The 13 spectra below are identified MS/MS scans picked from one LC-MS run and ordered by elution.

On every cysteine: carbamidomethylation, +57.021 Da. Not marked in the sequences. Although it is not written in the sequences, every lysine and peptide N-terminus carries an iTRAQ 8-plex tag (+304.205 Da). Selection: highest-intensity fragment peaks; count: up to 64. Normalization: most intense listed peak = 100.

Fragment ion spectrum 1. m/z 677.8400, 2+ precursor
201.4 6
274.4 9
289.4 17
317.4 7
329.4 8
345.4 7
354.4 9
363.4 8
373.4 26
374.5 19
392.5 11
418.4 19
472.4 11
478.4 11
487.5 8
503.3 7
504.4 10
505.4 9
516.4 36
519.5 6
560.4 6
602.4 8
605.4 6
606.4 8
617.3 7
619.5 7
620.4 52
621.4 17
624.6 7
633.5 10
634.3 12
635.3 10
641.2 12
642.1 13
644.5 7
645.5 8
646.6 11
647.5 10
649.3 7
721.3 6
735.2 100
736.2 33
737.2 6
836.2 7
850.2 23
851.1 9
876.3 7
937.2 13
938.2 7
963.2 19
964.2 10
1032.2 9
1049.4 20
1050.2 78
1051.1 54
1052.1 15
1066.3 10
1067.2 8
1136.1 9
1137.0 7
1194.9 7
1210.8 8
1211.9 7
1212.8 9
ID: SLDTSEEGGR, 99%
Modified residues: only the fixed ones | Error: -1.8 ppm
Peak labels:
- 274.4: y5++
- 487.5: b2-H2O
- 602.4: b3-H2O
- 617.3: y6-NH3
- 620.4: b3
- 621.4: b3 M+1
- 634.3: y6
- 721.3: b4
- 735.2: y7
- 736.2: y7 M+1
- 850.2: y8
- 851.1: y8 M+1
- 937.2: b6
- 938.2: b6 M+1
- 963.2: y9
- 964.2: y9 M+1
- 1066.3: b7
- 1067.2: b7 M+1

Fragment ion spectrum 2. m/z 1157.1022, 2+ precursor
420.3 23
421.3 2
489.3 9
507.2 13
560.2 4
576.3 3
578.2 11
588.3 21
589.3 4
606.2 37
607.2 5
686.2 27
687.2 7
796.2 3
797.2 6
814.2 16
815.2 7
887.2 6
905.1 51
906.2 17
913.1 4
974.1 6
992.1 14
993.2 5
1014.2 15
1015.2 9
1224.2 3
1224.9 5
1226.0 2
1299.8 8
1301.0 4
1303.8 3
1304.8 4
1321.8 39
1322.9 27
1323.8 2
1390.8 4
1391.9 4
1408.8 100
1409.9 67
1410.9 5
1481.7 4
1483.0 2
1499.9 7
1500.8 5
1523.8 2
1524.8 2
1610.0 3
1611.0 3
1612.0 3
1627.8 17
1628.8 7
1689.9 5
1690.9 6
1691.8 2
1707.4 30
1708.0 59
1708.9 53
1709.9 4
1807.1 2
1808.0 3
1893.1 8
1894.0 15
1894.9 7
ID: DSVPSDSPPITVQPQANTR, 99%
Modified residues: only the fixed ones | Error: -0.7 ppm
Peak labels:
- 420.3: b1
- 421.3: b1 M+1
- 489.3: b2-H2O
- 507.2: b2
- 578.2: a3
- 588.3: b3-H2O
- 606.2: b3
- 607.2: b3 M+1
- 686.2: y6
- 687.2: y6 M+1
- 814.2: y7
- 815.2: y7 M+1
- 905.1: b6
- 906.2: b6 M+1
- 992.1: b7
- 993.2: b7 M+1
- 1014.2: y9
- 1015.2: y9 M+1
- 1299.8: b10
- 1301.0: b10 M+1
- 1303.8: y12-H2O
- 1304.8: y12-NH3
- 1321.8: y12
- 1322.9: y12 M+1
- 1390.8: y13-H2O
- 1408.8: y13
- 1409.9: y13 M+1
- 1481.7: b12-H2O
- 1499.9: b12
- 1500.8: b12 M+1
- 1523.8: y14
- 1524.8: y14 M+1
- 1610.0: b13-H2O
- 1611.0: b13-H2O M+1
- 1627.8: b13
- 1628.8: b13 M+1
- 1689.9: y16-H2O
- 1690.9: y16-NH3
- 1691.8: y16-NH3 M+1
- 1708.0: y16
- 1708.9: y16 M+1
- 1894.0: y18
- 1894.9: y18 M+1

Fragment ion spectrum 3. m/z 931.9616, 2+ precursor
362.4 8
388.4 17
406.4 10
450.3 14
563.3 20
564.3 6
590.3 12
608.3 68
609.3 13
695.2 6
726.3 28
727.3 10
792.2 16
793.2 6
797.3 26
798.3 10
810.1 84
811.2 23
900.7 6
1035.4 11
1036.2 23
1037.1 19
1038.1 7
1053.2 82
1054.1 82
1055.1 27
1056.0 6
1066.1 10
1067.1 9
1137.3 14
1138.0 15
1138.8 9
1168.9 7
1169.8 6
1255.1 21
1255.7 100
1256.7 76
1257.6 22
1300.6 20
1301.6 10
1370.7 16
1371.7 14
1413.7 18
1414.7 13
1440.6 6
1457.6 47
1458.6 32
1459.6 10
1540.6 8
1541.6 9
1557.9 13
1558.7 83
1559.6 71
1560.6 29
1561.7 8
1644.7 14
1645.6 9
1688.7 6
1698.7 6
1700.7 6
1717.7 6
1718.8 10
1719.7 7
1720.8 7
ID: TSDSDQQAYLFQR, 99%
Modified residues: only the fixed ones | Error: -1.4 ppm
Peak labels:
- 406.4: b1
- 450.3: y3
- 563.3: y4
- 564.3: y4 M+1
- 590.3: b3-H2O
- 608.3: b3
- 609.3: b3 M+1
- 695.2: b4
- 726.3: y5
- 727.3: y5 M+1
- 792.2: b5-H2O
- 793.2: b5-H2O M+1
- 797.3: y6
- 798.3: y6 M+1
- 810.1: b5
- 811.2: b5 M+1
- 1053.2: y8
- 1137.3: b8
- 1255.7: y10
- 1256.7: y10 M+1
- 1300.6: b9
- 1301.6: b9 M+1
- 1370.7: y11
- 1371.7: y11 M+1
- 1413.7: b10
- 1414.7: b10 M+1
- 1440.6: y12-NH3
- 1457.6: y12
- 1458.6: y12 M+1
- 1688.7: b12

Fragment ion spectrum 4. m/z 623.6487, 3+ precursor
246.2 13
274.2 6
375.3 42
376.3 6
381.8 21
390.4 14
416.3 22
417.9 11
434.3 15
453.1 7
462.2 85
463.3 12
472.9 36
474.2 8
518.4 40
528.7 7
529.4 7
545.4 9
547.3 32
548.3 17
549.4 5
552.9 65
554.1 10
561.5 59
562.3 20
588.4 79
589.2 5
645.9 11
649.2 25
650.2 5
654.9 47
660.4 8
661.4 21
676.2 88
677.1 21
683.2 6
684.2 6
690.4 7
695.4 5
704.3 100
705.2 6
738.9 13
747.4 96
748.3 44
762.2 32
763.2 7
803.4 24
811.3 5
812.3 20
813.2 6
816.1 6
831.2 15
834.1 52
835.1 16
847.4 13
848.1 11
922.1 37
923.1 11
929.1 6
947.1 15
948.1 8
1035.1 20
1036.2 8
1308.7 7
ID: ETNLCLSADVSEAR, 99%
Modified residues: only the fixed ones | Error: -0.5 ppm
Peak labels:
- 246.2: y2
- 375.3: y3
- 376.3: y3 M+1
- 381.8: b4++
- 417.9: y8++
- 434.3: b1
- 462.2: y4
- 463.3: y4 M+1
- 474.2: y9++
- 518.4: b6++
- 545.4: y10-H2O++
- 552.9: b7-H2O++
- 561.5: b7++ or y5
- 588.4: b8-H2O++
- 645.9: b9-H2O++
- 649.2: b3
- 650.2: b3 M+1
- 654.9: b9++
- 676.2: y6
- 677.1: y6 M+1
- 695.4: b10-H2O++
- 704.3: b10++
- 738.9: b11-H2O++
- 747.4: y7
- 748.3: y7 M+1
- 762.2: b4
- 763.2: b4 M+1
- 803.4: b12-H2O++
- 812.3: b12++
- 834.1: y8
- 835.1: y8 M+1
- 848.1: b13++
- 1308.7: b9

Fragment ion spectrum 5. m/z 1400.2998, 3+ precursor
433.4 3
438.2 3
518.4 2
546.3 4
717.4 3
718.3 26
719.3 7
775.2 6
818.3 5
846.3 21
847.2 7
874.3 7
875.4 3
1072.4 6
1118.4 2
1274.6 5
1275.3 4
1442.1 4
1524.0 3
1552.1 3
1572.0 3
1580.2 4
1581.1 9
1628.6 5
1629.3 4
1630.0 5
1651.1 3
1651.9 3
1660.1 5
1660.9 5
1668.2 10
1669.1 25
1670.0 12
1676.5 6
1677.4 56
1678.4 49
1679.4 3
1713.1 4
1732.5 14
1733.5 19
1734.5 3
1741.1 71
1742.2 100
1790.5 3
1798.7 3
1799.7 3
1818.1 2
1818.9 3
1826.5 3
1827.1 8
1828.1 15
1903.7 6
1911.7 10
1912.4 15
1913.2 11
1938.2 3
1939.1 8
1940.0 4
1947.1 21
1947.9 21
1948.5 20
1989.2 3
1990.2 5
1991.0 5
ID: AGLGDGAPPGGYGNYGYANSGYNACEEENDRLTESLR, 90%
Modified residues: only the fixed ones | Error: -2.4 ppm
Peak labels:
- 546.3: b3
- 718.3: y6 or b5
- 775.2: b6
- 846.3: b7
- 847.2: b7 M+1
- 874.3: y7
- 875.4: y7 M+1
- 1274.6: y22++
- 1580.2: y28++
- 1628.6: y29++
- 1668.2: y30-H2O++
- 1677.4: y30++
- 1741.1: y32++ or b31++
- 1798.7: y33++
- 1827.1: y34++
- 1912.4: y36++
- 1947.1: b35-H2O++

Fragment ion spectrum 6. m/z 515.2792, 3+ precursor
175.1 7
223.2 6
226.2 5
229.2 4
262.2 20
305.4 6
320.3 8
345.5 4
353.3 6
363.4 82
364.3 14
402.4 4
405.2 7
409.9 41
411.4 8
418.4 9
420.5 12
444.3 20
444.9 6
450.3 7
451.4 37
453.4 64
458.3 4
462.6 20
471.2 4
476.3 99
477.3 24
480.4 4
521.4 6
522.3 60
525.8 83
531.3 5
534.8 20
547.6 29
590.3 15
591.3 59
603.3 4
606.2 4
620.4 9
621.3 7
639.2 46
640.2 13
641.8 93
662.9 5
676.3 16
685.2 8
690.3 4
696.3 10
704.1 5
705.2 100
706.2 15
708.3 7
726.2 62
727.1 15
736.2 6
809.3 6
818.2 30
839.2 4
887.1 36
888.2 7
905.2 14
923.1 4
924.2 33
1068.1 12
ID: GDLDISYITSR, 99%
Modified residues: only the fixed ones | Error: -2.5 ppm
Peak labels:
- 175.1: y1
- 262.2: y2
- 320.3: y5++
- 363.4: y6++ or y3
- 409.9: b5++
- 420.5: y7++
- 444.3: b6-H2O++
- 453.4: b6++
- 458.3: y4-H2O
- 476.3: y4
- 534.8: b7++ or y9++
- 590.3: b3
- 591.3: b8++
- 639.2: y5
- 640.2: y5 M+1
- 641.8: b9++
- 676.3: b10-H2O++
- 705.2: b4
- 706.2: b4 M+1
- 726.2: y6
- 727.1: y6 M+1
- 818.2: b5
- 905.2: b6

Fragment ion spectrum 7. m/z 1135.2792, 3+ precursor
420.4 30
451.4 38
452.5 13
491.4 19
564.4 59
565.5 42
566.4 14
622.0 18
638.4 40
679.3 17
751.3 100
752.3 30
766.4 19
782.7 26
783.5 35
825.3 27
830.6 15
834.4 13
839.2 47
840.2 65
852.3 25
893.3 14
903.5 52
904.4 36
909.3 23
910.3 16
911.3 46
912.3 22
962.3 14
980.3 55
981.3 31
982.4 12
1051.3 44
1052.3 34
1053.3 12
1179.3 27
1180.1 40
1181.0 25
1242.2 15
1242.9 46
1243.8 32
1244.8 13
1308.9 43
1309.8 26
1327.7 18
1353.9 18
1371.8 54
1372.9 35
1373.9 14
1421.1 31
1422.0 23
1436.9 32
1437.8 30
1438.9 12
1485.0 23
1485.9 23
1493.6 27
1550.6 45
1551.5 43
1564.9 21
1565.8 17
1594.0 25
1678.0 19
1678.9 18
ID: DAFITQAQEQQIELLEIPEHSDIK, 99%
Modified residues: only the fixed ones | Error: +0.7 ppm
Peak labels:
- 420.4: b1
- 451.4: y1
- 452.5: y1 M+1
- 491.4: b2
- 564.4: y2
- 622.0: y8++
- 638.4: b3
- 679.3: y3
- 751.3: b4
- 752.3: b4 M+1
- 766.4: y4
- 830.6: b12-H2O++
- 834.4: b5-H2O
- 903.5: y5
- 904.4: y5 M+1
- 1242.2: b19-H2O++
- 1242.9: y8
- 1243.8: y8 M+1
- 1308.9: b9
- 1309.8: b9 M+1
- 1327.7: y20++
- 1371.8: y9
- 1372.9: y9 M+1
- 1421.1: b22++
- 1436.9: b10
- 1437.8: b10 M+1
- 1485.0: y10
- 1485.9: y10 M+1
- 1564.9: b11
- 1565.8: b11 M+1
- 1678.0: b12
- 1678.9: b12 M+1

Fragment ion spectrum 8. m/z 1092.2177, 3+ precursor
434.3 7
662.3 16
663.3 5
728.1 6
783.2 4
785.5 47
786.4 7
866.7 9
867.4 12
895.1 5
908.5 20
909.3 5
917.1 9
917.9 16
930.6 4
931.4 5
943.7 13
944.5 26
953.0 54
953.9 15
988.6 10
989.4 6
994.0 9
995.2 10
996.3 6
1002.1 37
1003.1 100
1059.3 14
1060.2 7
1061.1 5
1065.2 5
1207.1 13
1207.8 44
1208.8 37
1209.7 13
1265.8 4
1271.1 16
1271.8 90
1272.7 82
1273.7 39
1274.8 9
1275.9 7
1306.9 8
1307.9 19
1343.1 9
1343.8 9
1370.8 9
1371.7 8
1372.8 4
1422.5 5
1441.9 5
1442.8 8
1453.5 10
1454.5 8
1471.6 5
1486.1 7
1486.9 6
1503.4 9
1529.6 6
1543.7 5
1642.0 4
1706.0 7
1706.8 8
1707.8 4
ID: ELDKVFNDYTAVPDLYFENAM[Oxidation]R, 90%
Modified residues: oxidation on M21 | Error: -5.0 ppm
Peak labels:
- 434.3: b1
- 662.3: b3
- 663.3: b3 M+1
- 728.1: b7++
- 783.2: y6
- 785.5: b8++
- 867.4: b9++
- 917.9: b10++
- 953.0: b11++
- 994.0: b12-NH3++ or b12-H2O++
- 1002.1: b12++
- 1059.3: y8
- 1060.2: y8 M+1
- 1271.8: y10
- 1272.7: y10 M+1
- 1306.9: y19++
- 1370.8: y11
- 1371.7: y11 M+1

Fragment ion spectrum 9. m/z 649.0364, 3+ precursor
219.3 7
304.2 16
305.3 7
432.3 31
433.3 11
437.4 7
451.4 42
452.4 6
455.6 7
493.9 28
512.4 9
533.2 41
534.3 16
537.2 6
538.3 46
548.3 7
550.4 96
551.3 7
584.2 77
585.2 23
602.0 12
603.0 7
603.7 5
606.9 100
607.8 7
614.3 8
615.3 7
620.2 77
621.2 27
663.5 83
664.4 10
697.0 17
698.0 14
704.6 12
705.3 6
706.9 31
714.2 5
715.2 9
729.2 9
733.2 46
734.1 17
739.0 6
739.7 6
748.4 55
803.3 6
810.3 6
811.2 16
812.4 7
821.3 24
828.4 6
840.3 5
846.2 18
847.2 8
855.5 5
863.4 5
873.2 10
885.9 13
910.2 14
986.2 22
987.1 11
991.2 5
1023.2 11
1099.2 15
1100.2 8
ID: QDPVELLLLSTQER, 99%
Modified residues: only the fixed ones | Error: +2.0 ppm
Peak labels:
- 304.2: y2
- 432.3: y3
- 493.9: b6++
- 533.2: y4
- 534.3: y4 M+1
- 548.3: b2
- 550.4: b7++
- 606.9: b8++
- 620.2: y5
- 621.2: y5 M+1
- 663.5: b9++
- 706.9: b10++
- 715.2: y6-H2O
- 733.2: y6
- 734.1: y6 M+1
- 821.3: b12++
- 828.4: y7-H2O
- 846.2: y7
- 847.2: y7 M+1
- 855.5: b5-H2O
- 873.2: b5
- 885.9: b13++

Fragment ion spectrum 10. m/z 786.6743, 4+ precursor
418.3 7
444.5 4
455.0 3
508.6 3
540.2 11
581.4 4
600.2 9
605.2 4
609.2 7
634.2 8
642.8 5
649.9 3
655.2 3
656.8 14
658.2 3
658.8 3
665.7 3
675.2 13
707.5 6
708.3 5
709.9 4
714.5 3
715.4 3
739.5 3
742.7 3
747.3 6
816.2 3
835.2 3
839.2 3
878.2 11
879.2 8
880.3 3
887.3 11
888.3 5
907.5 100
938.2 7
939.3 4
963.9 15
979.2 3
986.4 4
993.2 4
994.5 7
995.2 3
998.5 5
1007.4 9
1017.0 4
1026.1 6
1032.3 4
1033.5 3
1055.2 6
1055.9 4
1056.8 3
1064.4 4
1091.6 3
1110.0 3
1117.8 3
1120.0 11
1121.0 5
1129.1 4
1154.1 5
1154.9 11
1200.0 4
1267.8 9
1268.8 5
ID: QLEVIENSIPSVGLVEESEDRLVER, 90%
Modified residues: only the fixed ones | Error: +0.5 ppm
Peak labels:
- 675.2: b3
- 907.5: y16++
- 963.9: y17++
- 1120.0: y20-H2O++
- 1129.1: y20++

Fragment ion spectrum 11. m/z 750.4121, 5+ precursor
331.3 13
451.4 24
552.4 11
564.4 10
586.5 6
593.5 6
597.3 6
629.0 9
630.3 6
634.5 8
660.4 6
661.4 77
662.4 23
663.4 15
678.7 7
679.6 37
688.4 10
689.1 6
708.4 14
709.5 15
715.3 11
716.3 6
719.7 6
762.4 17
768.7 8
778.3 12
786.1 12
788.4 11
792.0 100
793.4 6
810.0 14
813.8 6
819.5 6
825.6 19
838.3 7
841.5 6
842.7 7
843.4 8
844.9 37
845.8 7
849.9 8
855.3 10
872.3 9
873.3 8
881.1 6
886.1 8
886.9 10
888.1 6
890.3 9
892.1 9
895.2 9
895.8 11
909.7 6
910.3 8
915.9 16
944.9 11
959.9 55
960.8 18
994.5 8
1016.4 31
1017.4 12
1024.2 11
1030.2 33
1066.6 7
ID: QALEEAATADRDITEINNLTAEAIQTPLK, 90%
Modified residues: only the fixed ones | Error: +2.4 ppm
Peak labels:
- 331.3: y3++
- 451.4: y1
- 564.4: y2
- 661.4: y3
- 662.4: y3 M+1
- 688.4: y10++
- 762.4: y4
- 788.4: b12++
- 844.9: b13++
- 890.3: y5
- 895.8: b14++
- 915.9: y14++
- 959.9: b15++
- 1016.4: b16++

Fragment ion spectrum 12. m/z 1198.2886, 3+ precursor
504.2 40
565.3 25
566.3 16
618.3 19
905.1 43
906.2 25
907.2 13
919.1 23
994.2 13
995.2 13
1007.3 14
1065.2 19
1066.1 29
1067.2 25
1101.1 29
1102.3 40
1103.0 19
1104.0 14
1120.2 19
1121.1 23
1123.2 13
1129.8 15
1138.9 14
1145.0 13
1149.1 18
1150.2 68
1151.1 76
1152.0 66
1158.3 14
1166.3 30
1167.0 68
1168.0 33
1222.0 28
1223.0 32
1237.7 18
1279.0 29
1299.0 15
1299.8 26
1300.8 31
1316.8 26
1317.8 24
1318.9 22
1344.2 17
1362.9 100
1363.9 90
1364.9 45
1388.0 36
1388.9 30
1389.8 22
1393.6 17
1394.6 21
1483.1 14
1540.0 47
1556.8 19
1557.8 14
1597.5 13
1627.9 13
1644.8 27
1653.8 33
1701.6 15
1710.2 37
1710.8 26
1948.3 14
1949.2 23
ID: AQPPSGGPVNSSGVLALAEYDQPYGGFLDILR, 90%
Modified residues: only the fixed ones | Error: -2.1 ppm
Peak labels:
- 919.1: b17++
- 1149.1: y21++ or b21-H2O++
- 1151.1: y10
- 1152.0: y10 M+1
- 1158.3: b21++
- 1279.0: y11
- 1483.1: b27++
- 1540.0: b14
- 1556.8: y13
- 1557.8: y13 M+1
- 1644.8: b30-H2O++
- 1653.8: b30++
- 1710.2: b31++

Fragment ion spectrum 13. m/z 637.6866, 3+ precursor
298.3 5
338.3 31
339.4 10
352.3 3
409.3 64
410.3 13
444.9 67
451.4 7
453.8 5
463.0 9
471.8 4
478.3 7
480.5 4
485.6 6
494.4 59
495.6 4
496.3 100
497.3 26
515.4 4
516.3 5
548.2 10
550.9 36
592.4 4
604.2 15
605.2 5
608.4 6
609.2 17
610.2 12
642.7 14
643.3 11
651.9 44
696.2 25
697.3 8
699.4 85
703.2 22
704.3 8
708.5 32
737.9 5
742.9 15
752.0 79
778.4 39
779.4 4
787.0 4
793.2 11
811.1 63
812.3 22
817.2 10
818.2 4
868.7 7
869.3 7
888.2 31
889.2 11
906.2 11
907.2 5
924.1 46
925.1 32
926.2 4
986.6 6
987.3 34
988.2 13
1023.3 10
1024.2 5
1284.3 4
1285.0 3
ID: DALVNAVIDSLSAYR, 99%
Modified residues: only the fixed ones | Error: -1.9 ppm
Peak labels:
- 338.3: y2
- 409.3: y3 or b5++
- 463.0: y8++ or a2
- 494.4: b7++
- 496.3: y4
- 497.3: y4 M+1
- 548.2: y10++
- 550.9: b8++
- 604.2: b3
- 605.2: b3 M+1
- 608.4: b9++
- 609.2: y5
- 642.7: b10-H2O++
- 651.9: b10++
- 696.2: y6
- 697.3: y6 M+1
- 699.4: b11-H2O++
- 703.2: b4
- 704.3: b4 M+1
- 708.5: b11++
- 742.9: b12-H2O++
- 752.0: b12++
- 778.4: b13-H2O++
- 793.2: y7-H2O
- 811.1: y7
- 812.3: y7 M+1
- 817.2: b5
- 818.2: b5 M+1
- 888.2: b6
- 889.2: b6 M+1
- 924.1: y8
- 925.1: y8 M+1
- 987.3: b7
- 988.2: b7 M+1
- 1023.3: y9
- 1024.2: y9 M+1

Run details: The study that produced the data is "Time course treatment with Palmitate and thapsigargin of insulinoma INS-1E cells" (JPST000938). The origin of the sample is Rattus rattus. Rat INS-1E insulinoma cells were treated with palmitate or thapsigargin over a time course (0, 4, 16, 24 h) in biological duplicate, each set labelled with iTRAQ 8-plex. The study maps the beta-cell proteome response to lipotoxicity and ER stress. Sample details: material: INS-1E insulinoma cells; strain: INS-1E. The proteins had been digested by trypsin. Acquisition details: instrument LTQ Orbitrap Velos, fragmentation CID. Low-resolution MS/MS; allow 0.5 m/z on fragment masses.